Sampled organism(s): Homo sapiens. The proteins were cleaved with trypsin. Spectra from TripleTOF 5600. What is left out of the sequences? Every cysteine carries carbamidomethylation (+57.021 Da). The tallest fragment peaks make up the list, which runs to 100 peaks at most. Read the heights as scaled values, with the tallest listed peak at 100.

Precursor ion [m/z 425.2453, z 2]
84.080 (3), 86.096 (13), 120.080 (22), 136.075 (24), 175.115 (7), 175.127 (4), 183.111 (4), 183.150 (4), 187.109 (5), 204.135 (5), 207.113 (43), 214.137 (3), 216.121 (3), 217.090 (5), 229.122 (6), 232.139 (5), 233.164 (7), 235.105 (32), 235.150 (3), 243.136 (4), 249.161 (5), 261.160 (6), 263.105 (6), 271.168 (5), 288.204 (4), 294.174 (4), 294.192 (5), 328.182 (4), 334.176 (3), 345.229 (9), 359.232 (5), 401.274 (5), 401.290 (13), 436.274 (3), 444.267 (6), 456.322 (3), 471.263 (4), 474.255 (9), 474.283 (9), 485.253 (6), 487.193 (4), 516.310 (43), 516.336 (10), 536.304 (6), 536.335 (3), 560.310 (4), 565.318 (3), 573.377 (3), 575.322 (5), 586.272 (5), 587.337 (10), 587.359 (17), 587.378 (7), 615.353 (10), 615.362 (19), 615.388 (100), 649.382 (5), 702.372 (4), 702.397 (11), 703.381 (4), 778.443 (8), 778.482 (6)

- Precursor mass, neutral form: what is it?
  The value is 848.476 Da, the product of (m/z − 1.00728) and 2.

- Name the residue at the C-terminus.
  Arginine, written R.

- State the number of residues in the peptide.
  Length: 7 residues.

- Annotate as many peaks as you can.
  - 288.204: y2 +LR
- 401.290: y3 +L
- 516.310: y4 +D
- 615.388: y5 +V
- 778.443: y6 +Y
- 235.105: b2 +AY
- 334.176: b3 +V
- 207.113: a2
- 86.096: Imm-L/I
- 136.075: Imm-Y

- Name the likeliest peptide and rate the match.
    AYVDLLR, almost certain, 99%

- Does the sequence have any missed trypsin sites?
  Zero.

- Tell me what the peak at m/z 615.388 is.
  The peak at m/z 615.388 is y5: the last 5 residues (VDLLR), charge 1+.